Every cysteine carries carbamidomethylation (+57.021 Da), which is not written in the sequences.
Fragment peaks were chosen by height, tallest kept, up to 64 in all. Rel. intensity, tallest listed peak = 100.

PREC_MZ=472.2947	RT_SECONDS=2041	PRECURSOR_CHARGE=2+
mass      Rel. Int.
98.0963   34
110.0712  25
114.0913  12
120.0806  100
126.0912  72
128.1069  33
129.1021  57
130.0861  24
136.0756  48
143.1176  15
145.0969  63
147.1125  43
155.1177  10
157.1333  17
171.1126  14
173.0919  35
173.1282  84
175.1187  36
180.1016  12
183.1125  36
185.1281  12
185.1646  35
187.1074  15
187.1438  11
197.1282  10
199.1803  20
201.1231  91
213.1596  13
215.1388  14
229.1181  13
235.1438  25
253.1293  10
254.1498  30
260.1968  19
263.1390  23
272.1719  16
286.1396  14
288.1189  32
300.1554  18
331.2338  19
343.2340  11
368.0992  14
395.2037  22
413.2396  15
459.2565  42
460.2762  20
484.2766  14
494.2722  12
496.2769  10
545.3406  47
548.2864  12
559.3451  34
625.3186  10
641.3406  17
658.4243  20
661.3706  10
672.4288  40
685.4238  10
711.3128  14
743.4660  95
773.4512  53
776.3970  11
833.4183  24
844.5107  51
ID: not identified
Observed mass: 942.575 Da

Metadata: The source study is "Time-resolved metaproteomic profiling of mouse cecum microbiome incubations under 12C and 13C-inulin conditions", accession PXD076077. Peptides were generated by digestion with trypsin. Fragmentation was carried out by HCD, with Orbitrap Fusion as the instrument.